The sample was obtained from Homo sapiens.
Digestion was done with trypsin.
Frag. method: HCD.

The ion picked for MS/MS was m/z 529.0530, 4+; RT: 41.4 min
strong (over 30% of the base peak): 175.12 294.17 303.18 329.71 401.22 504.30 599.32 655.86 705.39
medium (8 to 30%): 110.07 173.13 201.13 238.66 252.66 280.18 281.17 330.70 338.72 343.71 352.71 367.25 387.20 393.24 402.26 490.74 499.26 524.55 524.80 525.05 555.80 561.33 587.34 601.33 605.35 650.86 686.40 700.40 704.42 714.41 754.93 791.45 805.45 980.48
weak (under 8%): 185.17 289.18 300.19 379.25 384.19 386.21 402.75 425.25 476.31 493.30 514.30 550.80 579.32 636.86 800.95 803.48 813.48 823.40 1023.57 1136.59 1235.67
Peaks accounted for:
* 175.12 = y1
* 387.20 = y3
* 386.21 = y6++
* 499.26 = y8++
* 555.80 = y9++
* 599.32 = y10++
* 655.86 = y11++
* 705.39 = y12++
* 754.93 = y13++
* 805.45 = y14++
* 367.25 = b3
* 504.30 = b4
* 252.66 = b4++
* 605.35 = b5
* 303.18 = b5++
* 704.42 = b6
* 352.71 = b6++
* 803.48 = b7
* 980.48 = y8-NH3
* 490.74 = y8-NH3++
* 587.34 = b5-H2O
* 294.17 = b5-H2O++
* 343.71 = b6-H2O++
* 393.24 = b7-H2O++
* 493.30 = b9-H2O++
* 476.31 = a4
* 524.55 = prec-H2O++++
* 524.80 = prec-NH3++++
* 300.19 = int. TVV
* 110.07 = imm. H
* 525.05 = prec-NH3++++ M+1
Ranked matches:
  RPLHTVVLSLPERVEPDR (0.99)
Mods: none
Cleavages seen: 11 of 17
Organism: Homo sapiens
Measured neutral mass: 2112.183 Da
Order taken from the database: R1-L3, P11-E12, R13-E15, P16-D17